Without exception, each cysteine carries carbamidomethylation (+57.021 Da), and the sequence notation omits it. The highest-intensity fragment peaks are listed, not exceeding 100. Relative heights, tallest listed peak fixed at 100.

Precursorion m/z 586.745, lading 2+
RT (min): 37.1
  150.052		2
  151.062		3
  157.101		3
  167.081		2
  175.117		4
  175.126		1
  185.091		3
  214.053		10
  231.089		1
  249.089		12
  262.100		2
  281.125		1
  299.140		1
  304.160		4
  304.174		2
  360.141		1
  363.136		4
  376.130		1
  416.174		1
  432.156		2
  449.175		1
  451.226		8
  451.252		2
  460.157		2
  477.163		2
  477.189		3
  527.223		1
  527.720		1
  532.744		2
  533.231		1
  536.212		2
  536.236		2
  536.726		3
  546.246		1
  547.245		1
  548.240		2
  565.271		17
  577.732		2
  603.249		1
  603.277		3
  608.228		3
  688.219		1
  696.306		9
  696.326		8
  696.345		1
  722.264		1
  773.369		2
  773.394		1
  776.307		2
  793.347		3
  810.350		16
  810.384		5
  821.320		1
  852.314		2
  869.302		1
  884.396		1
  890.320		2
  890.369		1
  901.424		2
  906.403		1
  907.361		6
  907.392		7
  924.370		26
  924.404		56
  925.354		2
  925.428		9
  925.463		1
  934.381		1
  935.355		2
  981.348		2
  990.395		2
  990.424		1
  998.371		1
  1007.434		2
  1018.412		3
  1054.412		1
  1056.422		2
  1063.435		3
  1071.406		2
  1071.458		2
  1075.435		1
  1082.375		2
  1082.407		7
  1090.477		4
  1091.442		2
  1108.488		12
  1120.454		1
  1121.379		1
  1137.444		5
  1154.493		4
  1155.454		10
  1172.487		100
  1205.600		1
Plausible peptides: {"TM(ox)NNMNFER": "99%"}
PTMs: oxidation on M2
Chemical formula: C46H73N15O17S2
Protein match: Retinaldehyde binding protein (D915_003598, A0A2H1CIA4)
Location: 140-148
Species: Fasciola hepatica
Observed mass: 1171.475 Da
Marked peaks: y7 = 924.404, y4 = 565.271, y6 = 810.350, b2 = 249.089, y5 = 696.306, y3 = 451.226, y7-17 = 907.361, y2 = 304.160, b3 = 363.136, y1 = 175.117, b2-64 = 185.091, b5 = 608.228, y8^2 = 536.212, parent-18^2 = 577.732, b7-17 = 852.314, b8-17 = 981.348, y4-17 = 548.240, y8-64 = 1007.434, b4-17 = 460.157, b6 = 722.264, b8 = 998.371, y8-18^2 isotope = 527.720, y8-17 = 1054.412, y7-18 = 906.403, y8-18^2 = 527.223

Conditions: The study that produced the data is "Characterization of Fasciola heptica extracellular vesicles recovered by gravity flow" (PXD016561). The analysed material came from Fasciola hepatica. Conditions of this sample: material: extracellular vesicles from excretory-secretory products; time: adult stage, 5 h culture; extract: gravity flow dialysis isolation. Protein digestion was performed with trypsin.